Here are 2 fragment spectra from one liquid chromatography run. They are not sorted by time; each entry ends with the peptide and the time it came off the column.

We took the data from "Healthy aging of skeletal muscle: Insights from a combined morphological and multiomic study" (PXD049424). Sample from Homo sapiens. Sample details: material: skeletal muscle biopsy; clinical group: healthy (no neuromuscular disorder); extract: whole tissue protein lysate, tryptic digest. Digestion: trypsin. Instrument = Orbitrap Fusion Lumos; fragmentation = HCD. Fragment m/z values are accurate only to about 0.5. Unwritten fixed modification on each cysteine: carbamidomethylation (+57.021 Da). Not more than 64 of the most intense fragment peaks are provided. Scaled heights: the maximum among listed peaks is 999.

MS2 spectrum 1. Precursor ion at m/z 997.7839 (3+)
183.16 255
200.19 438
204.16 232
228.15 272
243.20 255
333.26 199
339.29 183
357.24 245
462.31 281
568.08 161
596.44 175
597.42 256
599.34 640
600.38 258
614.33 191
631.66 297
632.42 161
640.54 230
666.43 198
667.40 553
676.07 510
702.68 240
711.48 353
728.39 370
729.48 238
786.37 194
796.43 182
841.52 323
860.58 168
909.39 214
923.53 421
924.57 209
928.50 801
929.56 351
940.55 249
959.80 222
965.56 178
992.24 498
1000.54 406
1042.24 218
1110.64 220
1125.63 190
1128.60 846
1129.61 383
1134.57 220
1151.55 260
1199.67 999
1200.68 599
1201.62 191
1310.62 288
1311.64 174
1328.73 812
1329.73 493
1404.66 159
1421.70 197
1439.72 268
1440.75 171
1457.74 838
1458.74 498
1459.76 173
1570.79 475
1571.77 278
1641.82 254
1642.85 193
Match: QVEQEKS(ph)ELQAALEEAEASLEHEEGK, almost certain, 98%
Peak assignments: 200.19 = a2 | 204.16 = y2 | 228.15 = b2 | 243.20 = b4 2+ | 333.26 = y3 | 339.29 = b3-H2O | 357.24 = b3 | 462.31 = y4 | 596.44 = b5-H2O | 597.42 = b5-NH3 | 599.34 = y5 | 600.38 = y5 iso1 | 614.33 = b5 | 640.54 = b10 2+ | 676.07 = b11 2+ | 711.48 = b12 2+ | 728.39 = y6 | 841.52 = y7 | 909.39 = b7 | 923.53 = b16-H2O 2+ | 928.50 = y8 | 929.56 = y8 iso1 | 940.55 = b8-H3PO4 | 965.56 = prec-H3PO4 3+ | 992.24 = prec-H2O 3+ | 1042.24 = y19 2+ | 1110.64 = y10-H2O | 1125.63 = y20 2+ | 1128.60 = y10 | 1129.61 = y10 iso1 | 1134.57 = b9-NH3 | 1151.55 = b9 | 1199.67 = y11 | 1200.68 = y11 iso1 | 1310.62 = y12-H2O | 1328.73 = y12 | 1329.73 = y12 iso1 | 1404.66 = b12-NH3 | 1421.70 = b12 | 1439.72 = y13-H2O | 1440.75 = y13-H2O iso1 | 1457.74 = y13 | 1458.74 = y13 iso1 | 1570.79 = y14 | 1571.77 = y14 iso1 | 1641.82 = y15 | 1642.85 = y15 iso1
Elution time: 87.2 minutes

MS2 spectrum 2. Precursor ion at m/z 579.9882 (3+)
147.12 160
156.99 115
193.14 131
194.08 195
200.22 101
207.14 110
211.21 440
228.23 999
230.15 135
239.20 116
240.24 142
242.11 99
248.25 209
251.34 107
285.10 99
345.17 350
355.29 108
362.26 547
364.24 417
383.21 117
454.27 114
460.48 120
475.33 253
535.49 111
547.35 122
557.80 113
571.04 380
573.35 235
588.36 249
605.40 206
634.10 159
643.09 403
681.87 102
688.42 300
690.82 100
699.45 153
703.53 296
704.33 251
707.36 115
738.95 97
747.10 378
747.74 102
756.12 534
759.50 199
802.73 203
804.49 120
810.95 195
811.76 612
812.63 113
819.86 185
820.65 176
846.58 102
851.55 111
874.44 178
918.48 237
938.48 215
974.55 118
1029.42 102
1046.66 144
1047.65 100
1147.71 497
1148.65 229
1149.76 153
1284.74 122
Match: VQLLHTQNTS(fo)LINTK, highly likely, 85%
Peak assignments: 147.12 = y1 | 200.22 = a2 | 211.21 = b2-NH3 | 228.23 = b2 | 248.25 = y2 | 362.26 = y3 | 454.27 = b4 | 475.33 = y4 | 547.35 = y14 3+ | 588.36 = y5 | 643.09 = y11 2+ | 699.45 = y12 2+ | 703.53 = y6 | 747.10 = y13-H2O 2+ | 756.12 = y13 2+ | 804.49 = y7 | 819.86 = y14 2+ | 918.48 = y8 | 1046.66 = y9 | 1047.65 = y9 iso1 | 1147.71 = y10 | 1148.65 = y10 iso1 | 1284.74 = y11
Elution time: 35.4 minutes